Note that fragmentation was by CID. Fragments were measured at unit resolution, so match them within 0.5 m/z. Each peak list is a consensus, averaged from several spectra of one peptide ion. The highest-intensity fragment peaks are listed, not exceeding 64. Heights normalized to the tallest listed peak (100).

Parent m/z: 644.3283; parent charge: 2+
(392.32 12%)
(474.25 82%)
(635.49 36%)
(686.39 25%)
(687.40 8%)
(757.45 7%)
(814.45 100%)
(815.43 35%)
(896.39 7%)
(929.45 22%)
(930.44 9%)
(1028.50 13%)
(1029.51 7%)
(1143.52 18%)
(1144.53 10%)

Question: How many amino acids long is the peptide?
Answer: Number of residues: 9.

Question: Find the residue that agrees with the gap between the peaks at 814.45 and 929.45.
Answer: Spacing 115.00 -> aspartate (D), residue mass 115.03.

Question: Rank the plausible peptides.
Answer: [iTRAQ4plex]-DVDGAYMTK[iTRAQ4plex], very high

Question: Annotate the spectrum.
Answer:
392.32 → y2
474.25 → b3
635.49 → p-H2O²⁺
686.39 → y4
687.40 → y4+i
757.45 → y5
814.45 → y6
815.43 → y6+i
896.39 → b7
929.45 → y7
930.44 → y7+i
1028.50 → y8
1029.51 → y8+i

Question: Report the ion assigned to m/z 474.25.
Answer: Identity of m/z 474.25: b3 - the first 3 residues (DVD), charge 1+.